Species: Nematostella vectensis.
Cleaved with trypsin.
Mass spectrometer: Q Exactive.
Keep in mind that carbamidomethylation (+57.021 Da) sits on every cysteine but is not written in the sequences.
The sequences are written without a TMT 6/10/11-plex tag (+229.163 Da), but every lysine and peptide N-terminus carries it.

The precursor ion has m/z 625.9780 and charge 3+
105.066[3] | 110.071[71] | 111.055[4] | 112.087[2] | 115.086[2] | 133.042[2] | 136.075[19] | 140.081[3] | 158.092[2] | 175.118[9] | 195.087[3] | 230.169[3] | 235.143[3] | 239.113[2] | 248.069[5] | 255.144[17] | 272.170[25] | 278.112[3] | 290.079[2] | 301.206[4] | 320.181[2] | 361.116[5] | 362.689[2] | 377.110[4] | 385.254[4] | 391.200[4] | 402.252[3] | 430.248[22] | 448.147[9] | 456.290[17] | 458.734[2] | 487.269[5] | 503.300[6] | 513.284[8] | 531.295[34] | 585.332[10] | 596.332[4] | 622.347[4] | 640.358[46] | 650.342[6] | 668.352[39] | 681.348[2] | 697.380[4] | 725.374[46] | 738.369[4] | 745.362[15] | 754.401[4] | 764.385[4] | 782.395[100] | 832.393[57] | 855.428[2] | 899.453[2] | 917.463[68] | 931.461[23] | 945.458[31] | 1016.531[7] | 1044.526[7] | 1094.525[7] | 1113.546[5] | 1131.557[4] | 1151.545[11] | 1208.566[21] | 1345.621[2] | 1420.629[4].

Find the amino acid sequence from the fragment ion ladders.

From precursor m/z 625.9780 and charge 3+, the neutral mass comes to 1874.912 Da.

y series, reading in from the C-terminus, initial value water plus a proton (19.018):
y1 175.118: +156.100 = R
y2 272.170: +97.052 = P
y3 385.254: +113.084 = L/I
y4 456.290: +71.036 = A
y5 585.332: +129.042 = E
y6 745.362: +160.030 = C(+57.02)
y7 832.393: +87.031 = S
y8 931.461: +99.068 = V
y9 1094.525: +163.064 = Y
y10 1151.545: +57.020 = G
y11 1208.566: +57.021 = G
y12 1345.621: +137.055 = H
Mass difference, last y ion to MH+: 530.30 = residues not identified by this step

b series (read from the N-terminus; start 1.007, a proton):
b1 301.206: +300.199 = A with the terminal +229.16
b2 430.248: +129.042 = E
b3 531.295: +101.047 = T
b4 668.352: +137.057 = H
b5 725.374: +57.022 = G
b6 782.395: +57.021 = G
b7 945.458: +163.063 = Y
b8 1044.526: +99.068 = V
b9 1131.557: +87.031 = S
b11 1420.629: +289.072 = a gap that fits C(+57.02) + E (order open)

The peptide AETHGGYVSCEAIPR is the match, with a theoretical mass of 1874.915 Da. These steps cannot tell L from I.

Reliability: 0.99
Identified fragments: y1 = 175.118; y2 = 272.170; y3 = 385.254; y4 = 456.290; y5 = 585.332; y6 = 745.362; y7 = 832.393; y8 = 931.461; y9 = 1094.525; y10 = 1151.545; y11 = 1208.566; y12 = 1345.621; b1 = 301.206; b2 = 430.248; b3 = 531.295; b4 = 668.352; b5 = 725.374; b6 = 782.395; b7 = 945.458; b8 = 1044.526; b9 = 1131.557; b11 = 1420.629; y1-NH3 = 158.092; y2-NH3 = 255.144; b3-H2O = 513.284; b4-H2O = 650.342; b6-H2O = 764.385; b9-H2O = 1113.546; a2 = 402.252; a3 = 503.300; a4 = 640.358; a5 = 697.380; a6 = 754.401; a7 = 917.463; a8 = 1016.531; HG internal = 195.087; TH internal = 239.113; SC internal = 248.069; GGY internal = 278.112; CE internal = 290.079; CEA internal = 361.116; SCE internal = 377.110; SCEA internal = 448.147; imm H = 110.071; imm R-NH3 = 112.087; imm C(cam) = 133.042; imm Y = 136.075; tag ion = 230.169